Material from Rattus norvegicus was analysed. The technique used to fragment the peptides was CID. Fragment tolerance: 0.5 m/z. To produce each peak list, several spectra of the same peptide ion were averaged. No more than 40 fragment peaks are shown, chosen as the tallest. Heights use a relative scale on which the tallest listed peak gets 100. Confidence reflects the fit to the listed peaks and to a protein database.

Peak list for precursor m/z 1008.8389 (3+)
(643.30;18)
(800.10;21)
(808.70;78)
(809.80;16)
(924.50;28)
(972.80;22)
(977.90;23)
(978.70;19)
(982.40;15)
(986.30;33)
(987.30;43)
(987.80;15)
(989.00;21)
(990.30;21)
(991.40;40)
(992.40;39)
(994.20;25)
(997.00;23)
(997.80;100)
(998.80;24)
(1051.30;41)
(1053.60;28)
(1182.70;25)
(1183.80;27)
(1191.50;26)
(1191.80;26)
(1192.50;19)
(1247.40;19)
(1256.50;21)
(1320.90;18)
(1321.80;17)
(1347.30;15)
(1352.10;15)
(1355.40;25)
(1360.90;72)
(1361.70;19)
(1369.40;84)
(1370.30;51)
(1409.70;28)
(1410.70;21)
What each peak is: 924.50 [y8] | 1053.60 [y9 +E] | 1182.70 [y10 +E] | 1409.70 [y12 +NL] | 1191.80 [y20^2] | 1256.50 [y21^2 +E] | 1320.90 [y22^2 +E] | 643.30 [b5] | 997.80 [b8 +QII] | 808.70 [b13^2] | 986.30 [b16^2 +NLE] | 1051.30 [b17^2 +E] | 1369.40 [b23^2] | 1247.40 [y21-18^2] | 998.80 [b8+i] | 1410.70 [y12+i]
Assignment: NNREEQIITVFRDNLEESFSVSELR
ID confidence: probable, 90%
Lower-ranked matches: -
Chemical formula: C129H206N38O46
Share of listed intensity explained: 49%
Protein match: Endoribonuclease LACTB2 (Lactb2, Q561R9)
Location: 218-242
Stretches of unproven order: N1-R3, Q6-I8, T9-D13, N14-L15, S18-E23, L24-R25